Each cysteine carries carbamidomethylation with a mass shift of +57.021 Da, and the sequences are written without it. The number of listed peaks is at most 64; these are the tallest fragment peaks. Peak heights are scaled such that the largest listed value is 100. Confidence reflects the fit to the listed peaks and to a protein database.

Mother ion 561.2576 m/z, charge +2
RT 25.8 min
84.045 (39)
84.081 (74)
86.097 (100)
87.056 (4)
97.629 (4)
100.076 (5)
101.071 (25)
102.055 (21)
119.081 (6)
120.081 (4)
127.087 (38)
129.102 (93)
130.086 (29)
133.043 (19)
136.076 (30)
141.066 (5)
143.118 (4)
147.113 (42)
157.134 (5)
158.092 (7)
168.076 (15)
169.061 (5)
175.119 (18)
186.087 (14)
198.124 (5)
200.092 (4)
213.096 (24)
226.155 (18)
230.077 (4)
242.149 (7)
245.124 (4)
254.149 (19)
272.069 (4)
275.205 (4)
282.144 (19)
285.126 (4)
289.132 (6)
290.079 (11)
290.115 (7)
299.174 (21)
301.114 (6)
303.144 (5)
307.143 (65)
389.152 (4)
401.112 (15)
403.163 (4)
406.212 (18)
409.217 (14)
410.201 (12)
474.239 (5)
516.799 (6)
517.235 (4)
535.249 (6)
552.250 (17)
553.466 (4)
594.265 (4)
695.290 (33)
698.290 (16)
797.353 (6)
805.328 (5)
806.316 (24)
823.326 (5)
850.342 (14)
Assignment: QGLQCEVCK, 0.99
Elemental formula: C44H76N14O16S2
Theoretical neutral mass: 1120.5005 Da
Explained intensity: 74%
Organism: Dreissena polymorpha
Measured neutral mass: 1120.501 Da
Interpreted peaks: 147.113: y1, 307.143: y2, 406.212: y3, 535.249: y4, 695.290: y5, 186.087: b2, 299.174: b3, 129.102: y1-H2O, 130.086: y1-NH3, 289.132: y2-H2O, 290.115: y2-NH3, 805.328: y6-H2O, 806.316: y6-NH3, 168.076: b2-H2O, 169.061: b2-NH3, 282.144: b3-NH3, 409.217: b4-H2O, 410.201: b4-NH3, 698.290: b6-H2O, 797.353: b7-H2O, 101.071: a1, 158.092: a2, 552.250: prec-H2O²⁺, 242.149: internal LQ, 272.069: internal CE-H2O, 290.079: internal CE, 389.152: internal CEV, 84.045: imm. E-H2O, 84.081: imm. K-NH3, 86.097: imm. L/I, 102.055: imm. E, 133.043: imm. C(cam)

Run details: The sample was taken from Dreissena polymorpha. For digestion, trypsin was used. The data come from Q Exactive HF.